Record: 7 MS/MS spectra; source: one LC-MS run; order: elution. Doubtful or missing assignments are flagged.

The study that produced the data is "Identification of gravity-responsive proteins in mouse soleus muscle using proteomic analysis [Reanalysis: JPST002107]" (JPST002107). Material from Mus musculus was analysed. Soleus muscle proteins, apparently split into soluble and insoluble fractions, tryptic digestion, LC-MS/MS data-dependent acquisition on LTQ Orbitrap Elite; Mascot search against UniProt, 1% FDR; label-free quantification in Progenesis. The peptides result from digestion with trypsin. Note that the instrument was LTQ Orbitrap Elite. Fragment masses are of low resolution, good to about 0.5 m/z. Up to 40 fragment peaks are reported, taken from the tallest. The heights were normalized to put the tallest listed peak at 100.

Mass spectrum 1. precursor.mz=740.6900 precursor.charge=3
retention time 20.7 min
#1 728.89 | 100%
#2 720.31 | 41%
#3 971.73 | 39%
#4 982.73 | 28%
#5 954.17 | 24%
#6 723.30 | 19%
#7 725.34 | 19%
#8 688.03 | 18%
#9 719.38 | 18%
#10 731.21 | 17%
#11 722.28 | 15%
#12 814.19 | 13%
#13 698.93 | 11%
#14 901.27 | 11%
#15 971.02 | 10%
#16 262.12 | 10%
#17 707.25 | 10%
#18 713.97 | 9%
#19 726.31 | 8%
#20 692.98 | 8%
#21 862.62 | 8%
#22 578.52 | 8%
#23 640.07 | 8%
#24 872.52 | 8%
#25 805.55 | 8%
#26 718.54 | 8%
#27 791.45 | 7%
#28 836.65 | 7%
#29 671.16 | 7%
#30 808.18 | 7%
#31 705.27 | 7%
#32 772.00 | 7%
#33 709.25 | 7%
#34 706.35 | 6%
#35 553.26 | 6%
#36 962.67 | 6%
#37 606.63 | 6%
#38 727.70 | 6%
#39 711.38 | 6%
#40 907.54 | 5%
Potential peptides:
1. (cam)-QKYEETHAELEASQKESR 10%
2. QKYEETHAELEASQK(cam)ESR 10%
3. QK(cam)YEETHAELEASQKESR 5%
4. QKYEETHAELEASQKE(cam)SR 5%
The fragments leave the site open.
Peak assignments under the best match:
#1 728.89 | 100% (?)
#2 720.31 | 41% (?)
#3 971.73 | 39% (?)
#4 982.73 | 28% (?)
#5 954.17 | 24% (y(16)^2+)
#6 723.30 | 19% (?)
#7 725.34 | 19% (?)
#8 688.03 | 18% (?)
#9 719.38 | 18% (?)
#10 731.21 | 17% (?)
#11 722.28 | 15% (?)
#12 814.19 | 13% (?)
#13 698.93 | 11% (?)
#14 901.27 | 11% (?)
#15 971.02 | 10% (b(16)-H2O^2+)
#16 262.12 | 10% (y(2))
#17 707.25 | 10% (a(5))
#18 713.97 | 9% (?)
#19 726.31 | 8% (?)
#20 692.98 | 8% (y(12)^2+)
#21 862.62 | 8% (?)
#22 578.52 | 8% (?)
#23 640.07 | 8% (?)
#24 872.52 | 8% (y(15)^2+)
#25 805.55 | 8% (y(7))
#26 718.54 | 8% (?)
#27 791.45 | 7% (?)
#28 836.65 | 7% (?)
#29 671.16 | 7% (?)
#30 808.18 | 7% (?)
#31 705.27 | 7% (?)
#32 772.00 | 7% (?)
#33 709.25 | 7% (?)
#34 706.35 | 6% (?)
#35 553.26 | 6% (?)
#36 962.67 | 6% (?)
#37 606.63 | 6% (?)
#38 727.70 | 6% (?)
#39 711.38 | 6% (?)
#40 907.54 | 5% (?)

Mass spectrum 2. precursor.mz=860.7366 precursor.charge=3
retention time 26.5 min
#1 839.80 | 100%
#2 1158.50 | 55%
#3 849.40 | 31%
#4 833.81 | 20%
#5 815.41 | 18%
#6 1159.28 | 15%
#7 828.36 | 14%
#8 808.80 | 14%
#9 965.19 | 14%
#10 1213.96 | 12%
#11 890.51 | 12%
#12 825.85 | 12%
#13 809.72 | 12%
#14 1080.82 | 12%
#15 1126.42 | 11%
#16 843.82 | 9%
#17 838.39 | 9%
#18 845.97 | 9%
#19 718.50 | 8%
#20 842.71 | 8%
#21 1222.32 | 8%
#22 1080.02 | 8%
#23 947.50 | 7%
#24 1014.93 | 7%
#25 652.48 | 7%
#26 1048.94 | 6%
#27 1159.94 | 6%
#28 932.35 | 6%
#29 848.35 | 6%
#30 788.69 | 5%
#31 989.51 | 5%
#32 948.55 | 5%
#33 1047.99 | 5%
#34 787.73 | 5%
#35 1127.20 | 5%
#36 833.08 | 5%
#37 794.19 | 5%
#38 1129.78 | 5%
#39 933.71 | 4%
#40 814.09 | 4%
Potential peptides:
1. HQGVMVGM(ox)GQK(cam)DSYVGDEAQSKR 20%
2. HQGVMVGM(ox)GQKD(cam)SYVGDEAQSKR 15%
The fragments leave the site open.
Peak assignments under the best match:
#1 839.80 | 100% (?)
#2 1158.50 | 55% (y(21)^2+)
#3 849.40 | 31% (?)
#4 833.81 | 20% (?)
#5 815.41 | 18% (y(22)^3+ or y(7)-H2O)
#6 1159.28 | 15% (?)
#7 828.36 | 14% (?)
#8 808.80 | 14% (?)
#9 965.19 | 14% (y(17)^2+)
#10 1213.96 | 12% (?)
#11 890.51 | 12% (y(8))
#12 825.85 | 12% (?)
#13 809.72 | 12% (?)
#14 1080.82 | 12% (?)
#15 1126.42 | 11% (?)
#16 843.82 | 9% (?)
#17 838.39 | 9% (b(8)-H2O)
#18 845.97 | 9% (b(15)^2+)
#19 718.50 | 8% (y(6))
#20 842.71 | 8% (?)
#21 1222.32 | 8% (y(22)^2+)
#22 1080.02 | 8% (y(19)^2+)
#23 947.50 | 7% (?)
#24 1014.93 | 7% (y(18)^2+)
#25 652.48 | 7% (b(6))
#26 1048.94 | 6% (?)
#27 1159.94 | 6% (?)
#28 932.35 | 6% (?)
#29 848.35 | 6% (?)
#30 788.69 | 5% (?)
#31 989.51 | 5% (y(9))
#32 948.55 | 5% (?)
#33 1047.99 | 5% (?)
#34 787.73 | 5% (?)
#35 1127.20 | 5% (?)
#36 833.08 | 5% (?)
#37 794.19 | 5% (?)
#38 1129.78 | 5% (y(20)^2+)
#39 933.71 | 4% (?)
#40 814.09 | 4% (?)

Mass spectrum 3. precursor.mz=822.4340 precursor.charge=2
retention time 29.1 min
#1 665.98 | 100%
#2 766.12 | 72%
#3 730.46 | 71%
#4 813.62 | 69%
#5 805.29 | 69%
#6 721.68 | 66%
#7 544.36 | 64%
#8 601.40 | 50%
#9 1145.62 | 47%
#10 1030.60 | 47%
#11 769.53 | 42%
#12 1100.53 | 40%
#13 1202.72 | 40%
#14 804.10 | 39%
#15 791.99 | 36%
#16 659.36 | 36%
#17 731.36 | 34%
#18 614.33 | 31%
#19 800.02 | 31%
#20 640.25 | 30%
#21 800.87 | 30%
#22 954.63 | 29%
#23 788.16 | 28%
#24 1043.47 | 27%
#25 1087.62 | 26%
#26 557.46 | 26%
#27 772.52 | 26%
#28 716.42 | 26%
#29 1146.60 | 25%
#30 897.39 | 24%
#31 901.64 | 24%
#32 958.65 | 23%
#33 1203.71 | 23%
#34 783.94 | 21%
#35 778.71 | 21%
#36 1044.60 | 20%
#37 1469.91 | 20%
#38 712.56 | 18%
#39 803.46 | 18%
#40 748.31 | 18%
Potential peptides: no peptide assigned

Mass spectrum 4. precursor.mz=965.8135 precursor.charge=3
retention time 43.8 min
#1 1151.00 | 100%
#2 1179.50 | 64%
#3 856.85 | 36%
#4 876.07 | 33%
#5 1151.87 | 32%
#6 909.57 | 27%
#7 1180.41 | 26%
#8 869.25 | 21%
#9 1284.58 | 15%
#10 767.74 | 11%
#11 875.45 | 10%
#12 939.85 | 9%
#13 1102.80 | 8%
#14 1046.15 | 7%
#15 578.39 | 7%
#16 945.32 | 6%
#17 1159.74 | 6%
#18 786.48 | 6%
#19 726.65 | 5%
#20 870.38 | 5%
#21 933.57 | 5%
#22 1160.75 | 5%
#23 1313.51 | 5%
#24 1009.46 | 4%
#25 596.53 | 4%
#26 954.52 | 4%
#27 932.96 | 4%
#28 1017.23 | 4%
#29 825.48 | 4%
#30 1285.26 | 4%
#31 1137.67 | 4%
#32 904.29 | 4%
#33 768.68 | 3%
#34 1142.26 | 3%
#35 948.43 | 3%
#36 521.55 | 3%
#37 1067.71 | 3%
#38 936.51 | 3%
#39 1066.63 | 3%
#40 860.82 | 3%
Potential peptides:
1. GLTGPIGPP(ox)GPAGAP(ox)GDKGEAGPSGPP(ox)GPTGAR 30%
Peak assignments:
#1 1151.00 | 100% (y(26)^2+)
#2 1179.50 | 64% (y(27)^2+)
#3 856.85 | 36% (y(29)^3+)
#4 876.07 | 33% (?)
#5 1151.87 | 32% (?)
#6 909.57 | 27% (y(31)^3+)
#7 1180.41 | 26% (?)
#8 869.25 | 21% (y(19)^2+)
#9 1284.58 | 15% (y(29)^2+)
#10 767.74 | 11% (y(26)^3+)
#11 875.45 | 10% (y(30)^3+)
#12 939.85 | 9% (?)
#13 1102.80 | 8% (?)
#14 1046.15 | 7% (?)
#15 578.39 | 7% (b(7)-H2O)
#16 945.32 | 6% (?)
#17 1159.74 | 6% (b(14))
#18 786.48 | 6% (?)
#19 726.65 | 5% (y(16)^2+)
#20 870.38 | 5% (?)
#21 933.57 | 5% (?)
#22 1160.75 | 5% (b(14) isotope)
#23 1313.51 | 5% (?)
#24 1009.46 | 4% (y(11))
#25 596.53 | 4% (b(7))
#26 954.52 | 4% (?)
#27 932.96 | 4% (y(21)^2+)
#28 1017.23 | 4% (y(23)^2+)
#29 825.48 | 4% (y(9))
#30 1285.26 | 4% (?)
#31 1137.67 | 4% (y(13))
#32 904.29 | 4% (?)
#33 768.68 | 3% (?)
#34 1142.26 | 3% (?)
#35 948.43 | 3% (?)
#36 521.55 | 3% (b(6)-H2O)
#37 1067.71 | 3% (?)
#38 936.51 | 3% (?)
#39 1066.63 | 3% (y(12))
#40 860.82 | 3% (?)

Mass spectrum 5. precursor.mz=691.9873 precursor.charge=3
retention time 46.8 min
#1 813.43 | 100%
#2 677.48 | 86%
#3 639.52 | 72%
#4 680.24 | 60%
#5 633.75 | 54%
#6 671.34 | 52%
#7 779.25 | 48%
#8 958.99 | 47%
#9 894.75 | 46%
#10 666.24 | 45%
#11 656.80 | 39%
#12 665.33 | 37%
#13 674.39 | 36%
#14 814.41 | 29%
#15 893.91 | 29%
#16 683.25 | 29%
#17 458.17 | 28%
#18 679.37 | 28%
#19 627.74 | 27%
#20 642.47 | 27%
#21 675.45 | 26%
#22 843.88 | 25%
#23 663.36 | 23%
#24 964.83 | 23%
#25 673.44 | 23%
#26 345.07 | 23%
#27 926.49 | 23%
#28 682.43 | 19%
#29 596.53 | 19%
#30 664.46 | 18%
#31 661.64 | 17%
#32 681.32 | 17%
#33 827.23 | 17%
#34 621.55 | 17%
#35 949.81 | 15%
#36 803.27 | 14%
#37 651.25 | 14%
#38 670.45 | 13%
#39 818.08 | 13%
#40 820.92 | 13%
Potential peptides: no peptide assigned

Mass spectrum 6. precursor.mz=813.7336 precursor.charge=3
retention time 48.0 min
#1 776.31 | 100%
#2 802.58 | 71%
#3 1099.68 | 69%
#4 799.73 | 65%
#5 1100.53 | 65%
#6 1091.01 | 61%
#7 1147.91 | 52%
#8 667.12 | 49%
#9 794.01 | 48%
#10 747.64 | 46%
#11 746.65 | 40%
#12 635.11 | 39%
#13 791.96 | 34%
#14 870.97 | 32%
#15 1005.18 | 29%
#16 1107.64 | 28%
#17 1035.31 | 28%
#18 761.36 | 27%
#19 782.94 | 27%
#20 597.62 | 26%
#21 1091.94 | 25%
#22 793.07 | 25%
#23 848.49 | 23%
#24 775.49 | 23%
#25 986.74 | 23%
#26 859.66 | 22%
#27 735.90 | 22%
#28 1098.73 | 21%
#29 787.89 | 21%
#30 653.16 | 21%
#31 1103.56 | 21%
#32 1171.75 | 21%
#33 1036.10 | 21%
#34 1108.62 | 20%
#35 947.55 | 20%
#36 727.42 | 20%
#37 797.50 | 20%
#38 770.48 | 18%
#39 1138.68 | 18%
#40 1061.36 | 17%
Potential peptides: no confident match

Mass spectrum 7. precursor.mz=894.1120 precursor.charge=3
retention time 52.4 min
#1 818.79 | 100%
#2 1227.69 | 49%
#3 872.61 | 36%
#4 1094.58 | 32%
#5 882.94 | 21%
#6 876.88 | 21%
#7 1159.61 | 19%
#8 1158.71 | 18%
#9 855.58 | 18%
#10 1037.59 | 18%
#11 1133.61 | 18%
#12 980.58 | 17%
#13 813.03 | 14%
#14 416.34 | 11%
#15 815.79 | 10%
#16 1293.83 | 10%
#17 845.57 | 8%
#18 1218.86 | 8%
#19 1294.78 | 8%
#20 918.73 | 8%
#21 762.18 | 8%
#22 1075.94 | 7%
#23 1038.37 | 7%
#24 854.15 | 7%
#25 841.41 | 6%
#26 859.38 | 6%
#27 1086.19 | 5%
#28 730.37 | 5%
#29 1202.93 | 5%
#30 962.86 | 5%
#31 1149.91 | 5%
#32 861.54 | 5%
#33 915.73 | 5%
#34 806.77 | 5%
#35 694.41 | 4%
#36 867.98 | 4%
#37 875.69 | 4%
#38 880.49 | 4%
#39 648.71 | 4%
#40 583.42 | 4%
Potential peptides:
1. VQHELDEAEERADIAESQVN(deam)KLR 50%
2. VQHELDEAEERADIAESQ(deam)VNKLR 20%
The fragments leave the site open.
Peak assignments under the best match:
#1 818.79 | 100% (b(14)^2+ or y(21)^3+)
#2 1227.69 | 49% (?)
#3 872.61 | 36% (?)
#4 1094.58 | 32% (?)
#5 882.94 | 21% (?)
#6 876.88 | 21% (?)
#7 1159.61 | 19% (?)
#8 1158.71 | 18% (y(10))
#9 855.58 | 18% (?)
#10 1037.59 | 18% (y(18)^2+)
#11 1133.61 | 18% (?)
#12 980.58 | 17% (?)
#13 813.03 | 14% (?)
#14 416.34 | 11% (y(3))
#15 815.79 | 10% (y(14)^2+)
#16 1293.83 | 10% (?)
#17 845.57 | 8% (y(7))
#18 1218.86 | 8% (?)
#19 1294.78 | 8% (?)
#20 918.73 | 8% (b(16)^2+)
#21 762.18 | 8% (b(13)^2+)
#22 1075.94 | 7% (b(19)^2+)
#23 1038.37 | 7% (?)
#24 854.15 | 7% (b(15)^2+)
#25 841.41 | 6% (?)
#26 859.38 | 6% (?)
#27 1086.19 | 5% (?)
#28 730.37 | 5% (?)
#29 1202.93 | 5% (?)
#30 962.86 | 5% (?)
#31 1149.91 | 5% (?)
#32 861.54 | 5% (?)
#33 915.73 | 5% (y(16)^2+)
#34 806.77 | 5% (?)
#35 694.41 | 4% (a(6))
#36 867.98 | 4% (?)
#37 875.69 | 4% (?)
#38 880.49 | 4% (?)
#39 648.71 | 4% (?)
#40 583.42 | 4% (?)